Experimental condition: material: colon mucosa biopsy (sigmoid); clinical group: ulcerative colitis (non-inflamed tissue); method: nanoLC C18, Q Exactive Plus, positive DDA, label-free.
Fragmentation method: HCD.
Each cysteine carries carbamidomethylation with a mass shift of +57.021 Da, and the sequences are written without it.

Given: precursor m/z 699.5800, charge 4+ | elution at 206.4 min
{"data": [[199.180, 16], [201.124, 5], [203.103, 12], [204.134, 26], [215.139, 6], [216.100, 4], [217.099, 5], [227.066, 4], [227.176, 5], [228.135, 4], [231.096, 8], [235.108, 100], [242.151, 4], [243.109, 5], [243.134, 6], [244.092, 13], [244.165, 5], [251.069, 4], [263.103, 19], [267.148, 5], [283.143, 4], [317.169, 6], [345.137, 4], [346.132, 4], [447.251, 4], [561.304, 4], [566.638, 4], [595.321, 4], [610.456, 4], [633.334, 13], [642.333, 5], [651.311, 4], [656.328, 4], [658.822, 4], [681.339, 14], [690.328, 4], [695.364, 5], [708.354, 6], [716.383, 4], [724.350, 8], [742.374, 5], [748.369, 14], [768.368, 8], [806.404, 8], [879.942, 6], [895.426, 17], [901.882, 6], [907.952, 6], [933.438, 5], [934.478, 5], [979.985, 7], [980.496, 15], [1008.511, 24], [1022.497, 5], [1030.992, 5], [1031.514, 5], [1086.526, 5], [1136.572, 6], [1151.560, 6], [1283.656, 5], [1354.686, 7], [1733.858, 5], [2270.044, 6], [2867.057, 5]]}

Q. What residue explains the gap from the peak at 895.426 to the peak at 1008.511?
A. A gap of 113.085 fits leucine or isoleucine (L/I), residue mass 113.084.

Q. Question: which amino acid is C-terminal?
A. Lysine (K)

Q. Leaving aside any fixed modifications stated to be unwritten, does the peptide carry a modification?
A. No, none to report.

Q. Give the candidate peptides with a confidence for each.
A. {"DFTEDQTAEFKEAFQLFDRTGDGK": 0.99}

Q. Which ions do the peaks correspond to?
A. 203.10 internal TE-28, 204.13 y2, 216.10 internal DQ-28, 231.10 internal TE, 235.11 a2, 242.15 internal QL, 244.09 internal DQ, 263.10 b2, 317.17 y6^2, 633.33 y6, 642.33 y11^2, 742.37 y13^2, 748.37 y7, 768.37 y20^3, 806.40 y14^2, 879.94 y15^2, 895.43 y8, 979.99 y17^2, 1008.51 y9, 1136.57 y10, 1283.66 y11, 1354.69 y12

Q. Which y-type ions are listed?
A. y2, y6, y7, y8, y9, y10, y11, y12, y13, y14, y15, y17 and y20.

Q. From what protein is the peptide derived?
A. Myosin light polypeptide 6 (MYL6, P60660), residues 3 to 26.